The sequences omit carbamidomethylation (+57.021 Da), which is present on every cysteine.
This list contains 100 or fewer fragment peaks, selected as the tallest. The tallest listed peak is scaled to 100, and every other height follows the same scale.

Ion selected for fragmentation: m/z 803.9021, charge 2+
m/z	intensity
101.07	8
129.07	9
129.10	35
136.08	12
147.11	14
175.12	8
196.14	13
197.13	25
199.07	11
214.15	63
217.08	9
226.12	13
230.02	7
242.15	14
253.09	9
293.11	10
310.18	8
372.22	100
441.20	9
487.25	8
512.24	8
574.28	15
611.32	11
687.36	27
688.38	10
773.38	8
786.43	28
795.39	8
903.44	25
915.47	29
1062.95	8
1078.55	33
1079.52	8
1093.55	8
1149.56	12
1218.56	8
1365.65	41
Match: QISEAYEVLSDPQK
Confidence: firm, 99%
Modifications: none
Calculated monoisotopic mass: 1605.7886 Da
Mass error: +0.6 ppm
Backbone bonds with an ion: 10 of 13
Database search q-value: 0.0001
What each peak is: a1 (101.07); y1-H2O (129.10); Y immonium (136.08); y1 (147.11); int SE-H2O (199.07); a2 (214.15); int SE (217.08); int PQ (226.12); b2 (242.15); int YE (293.11); y3 (372.22); b4-NH3 (441.20); y4 (487.25); b5-NH3 (512.24); y5 (574.28); y6 (687.36); y7 (786.43); prec-NH3++ (795.39); y8 (915.47); y9 (1078.55); y10 (1149.56); b11-NH3 (1218.56); y12 (1365.65)

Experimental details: Proteins were digested with trypsin. Spectrometer: Q Exactive.